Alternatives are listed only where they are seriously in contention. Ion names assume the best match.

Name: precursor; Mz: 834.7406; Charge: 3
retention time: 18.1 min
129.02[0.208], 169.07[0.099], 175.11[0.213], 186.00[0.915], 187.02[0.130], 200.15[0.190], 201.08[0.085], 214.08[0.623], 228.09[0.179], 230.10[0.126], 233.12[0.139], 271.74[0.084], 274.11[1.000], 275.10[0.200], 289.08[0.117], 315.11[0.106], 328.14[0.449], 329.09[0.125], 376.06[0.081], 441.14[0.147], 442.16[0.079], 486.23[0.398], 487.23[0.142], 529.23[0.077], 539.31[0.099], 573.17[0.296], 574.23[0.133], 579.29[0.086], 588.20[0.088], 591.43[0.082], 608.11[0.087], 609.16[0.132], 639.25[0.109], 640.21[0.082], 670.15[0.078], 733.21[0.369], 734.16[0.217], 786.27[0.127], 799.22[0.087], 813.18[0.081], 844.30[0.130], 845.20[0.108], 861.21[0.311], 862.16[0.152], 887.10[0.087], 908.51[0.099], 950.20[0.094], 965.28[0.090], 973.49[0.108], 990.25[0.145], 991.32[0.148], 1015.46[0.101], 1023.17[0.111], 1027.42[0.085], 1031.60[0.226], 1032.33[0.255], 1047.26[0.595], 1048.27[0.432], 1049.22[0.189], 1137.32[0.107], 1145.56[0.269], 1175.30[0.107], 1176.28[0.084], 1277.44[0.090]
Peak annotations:
- y1, 175.11
- y2, 274.11
- y4, 486.23
- y5, 573.17
- y6, 733.21
- y7, 861.21
- y8, 990.25
- y9, 1047.26
- y10, 1175.30
- y10^2, 588.20
- y11^2, 639.25
- y18^2, 1031.60
- b2, 214.08
- b3, 328.14
- b4, 441.14
- b17^2, 965.28
- b6-H2O, 670.15
- b7-NH3, 799.22
- a2, 186.00
- y7-NH3 or y15^2, 844.30
- y4 isotope, 487.23
- y5 isotope, 574.23
- y6 isotope, 734.16
- y7 isotope, 862.16
- y9 isotope, 1048.27
- y10 isotope, 1176.28
Top hit: NVNISC(+57.02)KPLTVTQGEQC(+57.02)SPDVR
Estimated confidence: 99%
Elemental formula: C102H172N32O37S2
Monoisotopic mass: 2501.2003 Da
Mass error: -0.1 ppm
Matched intensity: 62%
Bond coverage: 13 of 21
Precursor neutral mass: 2501.200 Da

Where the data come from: The study covers Drosophila melanogaster and Homo sapiens. Peptides were generated by digestion with trypsin. Acquisition instrument: Orbitrap Fusion. Fragment m/z values are accurate only to about 0.5.